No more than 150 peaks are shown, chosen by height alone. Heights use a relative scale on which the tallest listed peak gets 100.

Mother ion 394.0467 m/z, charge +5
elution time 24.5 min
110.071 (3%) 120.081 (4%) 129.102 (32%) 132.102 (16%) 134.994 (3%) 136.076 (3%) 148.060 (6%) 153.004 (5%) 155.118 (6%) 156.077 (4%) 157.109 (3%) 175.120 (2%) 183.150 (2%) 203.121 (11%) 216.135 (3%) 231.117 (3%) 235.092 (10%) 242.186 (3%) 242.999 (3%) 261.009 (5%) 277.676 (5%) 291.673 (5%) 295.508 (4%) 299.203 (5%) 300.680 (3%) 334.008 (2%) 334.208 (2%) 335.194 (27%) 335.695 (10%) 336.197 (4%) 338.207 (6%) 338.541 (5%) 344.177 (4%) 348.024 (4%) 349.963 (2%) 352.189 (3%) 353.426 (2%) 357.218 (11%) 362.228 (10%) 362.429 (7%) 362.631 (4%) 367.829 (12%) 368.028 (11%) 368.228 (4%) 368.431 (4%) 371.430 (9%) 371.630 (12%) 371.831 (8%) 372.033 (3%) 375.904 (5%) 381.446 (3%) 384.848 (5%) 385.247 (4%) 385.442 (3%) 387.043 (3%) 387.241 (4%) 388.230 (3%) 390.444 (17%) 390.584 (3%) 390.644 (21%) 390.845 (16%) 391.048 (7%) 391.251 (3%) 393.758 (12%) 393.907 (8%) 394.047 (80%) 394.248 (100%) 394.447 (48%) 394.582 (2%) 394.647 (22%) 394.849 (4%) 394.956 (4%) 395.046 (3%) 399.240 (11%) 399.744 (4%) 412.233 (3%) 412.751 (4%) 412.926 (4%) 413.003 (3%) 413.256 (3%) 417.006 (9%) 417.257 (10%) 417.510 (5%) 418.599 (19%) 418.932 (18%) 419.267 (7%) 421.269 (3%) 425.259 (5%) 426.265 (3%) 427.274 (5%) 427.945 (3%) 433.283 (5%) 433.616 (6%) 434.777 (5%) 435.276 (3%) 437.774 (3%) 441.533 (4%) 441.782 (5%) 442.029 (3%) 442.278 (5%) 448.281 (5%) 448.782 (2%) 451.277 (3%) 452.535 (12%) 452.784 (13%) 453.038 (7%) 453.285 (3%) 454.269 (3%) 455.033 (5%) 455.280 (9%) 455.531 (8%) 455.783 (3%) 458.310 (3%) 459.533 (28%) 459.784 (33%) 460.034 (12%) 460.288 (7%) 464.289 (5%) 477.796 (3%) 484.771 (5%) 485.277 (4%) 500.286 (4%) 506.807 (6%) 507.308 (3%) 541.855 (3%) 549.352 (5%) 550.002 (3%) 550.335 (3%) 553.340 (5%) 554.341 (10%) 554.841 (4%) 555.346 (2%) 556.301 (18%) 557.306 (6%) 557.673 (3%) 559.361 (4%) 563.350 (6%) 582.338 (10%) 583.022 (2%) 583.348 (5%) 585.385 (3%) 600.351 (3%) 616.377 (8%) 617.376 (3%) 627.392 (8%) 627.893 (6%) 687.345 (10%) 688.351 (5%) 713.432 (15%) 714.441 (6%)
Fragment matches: 132.102 is y1 | 458.310 is y4 | 559.361 is y5 | 616.377 is y6 | 713.432 is y7 | 357.218 is y7++ | 421.269 is y8++ | 541.855 is y10++ | 390.584 is y11+++ | 433.283 is y12+++ | 157.109 is b2++ | 277.676 is b4++ | 335.194 is b5++ | 399.240 is b6++ | 295.508 is b7+++ | 506.807 is b8++ | 338.207 is b8+++ | 563.350 is b9++ | 375.904 is b9+++ | 627.392 is b10++ | 418.599 is b10+++ | 412.751 is y8-NH3++ | 554.341 is b9-H2O++ | 390.444 is prec-H2O^5 | 390.644 is prec-NH3^5 | 394.047 is prec^5 | 412.233 is int(PGTR) | 582.338 is int(PGTRVA) | 335.695 is b5++ isotope | 336.197 is b5++ 2nd isotope | 338.541 is b8+++ isotope | 390.845 is prec-NH3^5 isotope | 391.048 is prec-NH3^5 2nd isotope | 391.251 is prec-NH3^5 3rd isotope | 394.248 is prec^5 isotope | 394.447 is prec^5 2nd isotope | 394.647 is prec^5 3rd isotope | 399.744 is b6++ isotope | 413.256 is y8-NH3++ isotope | 418.932 is b10+++ isotope | 419.267 is b10+++ 2nd isotope | 433.616 is y12+++ isotope | 507.308 is b8++ isotope | 554.841 is b9-H2O++ isotope | 555.346 is b9-H2O++ 2nd isotope | 617.376 is y6 isotope | 627.893 is b10++ isotope | 714.441 is y7 isotope
Possible sequences: {"RRQLDKSKLKPGTRVAL": "99%"}
Mods: none
Calculated monoisotopic mass: 1965.1960 Da
Backbone bonds with an ion: 12 of 16
Source protein: 26S proteasome regulatory subunit 10B (PSMC6, P62333)
Location: 84-100
Species: Homo sapiens
Residues the ladder does not order: Q3-L4, R14-A16

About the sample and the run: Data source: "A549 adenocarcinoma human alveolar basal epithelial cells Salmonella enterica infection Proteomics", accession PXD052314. The study's record names Escherichia coli and Homo sapiens. Sample conditions: strain: A549; material: cells. Which protease was used? None; the peptides were measured undigested. Note that the data were acquired on Orbitrap Exploris 480 with HCD fragmentation.